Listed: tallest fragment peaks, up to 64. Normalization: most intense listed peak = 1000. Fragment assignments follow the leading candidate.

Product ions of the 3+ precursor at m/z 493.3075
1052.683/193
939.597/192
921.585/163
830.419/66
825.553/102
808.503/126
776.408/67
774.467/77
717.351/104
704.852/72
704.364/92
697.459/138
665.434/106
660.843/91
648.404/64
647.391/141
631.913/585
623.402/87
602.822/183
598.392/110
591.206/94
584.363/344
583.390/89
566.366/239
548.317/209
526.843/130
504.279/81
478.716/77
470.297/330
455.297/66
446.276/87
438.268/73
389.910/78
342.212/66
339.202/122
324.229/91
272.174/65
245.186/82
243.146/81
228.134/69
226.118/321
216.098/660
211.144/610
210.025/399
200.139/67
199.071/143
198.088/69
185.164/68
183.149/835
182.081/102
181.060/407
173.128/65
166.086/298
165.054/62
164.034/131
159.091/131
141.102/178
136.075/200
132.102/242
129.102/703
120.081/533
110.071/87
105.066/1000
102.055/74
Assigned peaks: 132.102 (y1), 198.088 (b2-H2O), 199.071 (b2-NH3), 216.098 (b2), 245.186 (y2), 324.229 (int(PII)), 339.202 (int(QPI)), 342.212 (int(NKV)), 438.268 (int(PIIN)), 455.297 (int(INKV)), 470.297 (y4), 526.843 (y9^2), 566.366 (int(PIINK)), 583.390 (y10^2), 598.392 (y5), 623.402 (y11-NH3^2), 631.913 (y11^2), 665.434 (int(PIINKV)), 697.459 (y6), 825.553 (y7), 939.597 (y8), 1052.683 (y9)
Proposed peptide: SQPIINKVKPQLL, probability 99%
Mods: none; Calculated monoisotopic mass: 1476.9028 Da; Precursor mass error: -1.4 ppm; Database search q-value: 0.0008; Measured neutral mass: 1476.901 Da; Residues the ladder does not order: S1-Q2, P10-Q11

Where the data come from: Source species: Homo sapiens. Conditions of this sample: material: prefrontal cortex, sarkosyl-insoluble filament extract; clinical group: FTLD-TDP type C; extract: sarkosyl-insoluble, chymotrypsin digest; fraction: 1. Proteins were proteolysed with chymotrypsin. The instrument was Q Exactive Plus, and the fragmentation method was HCD.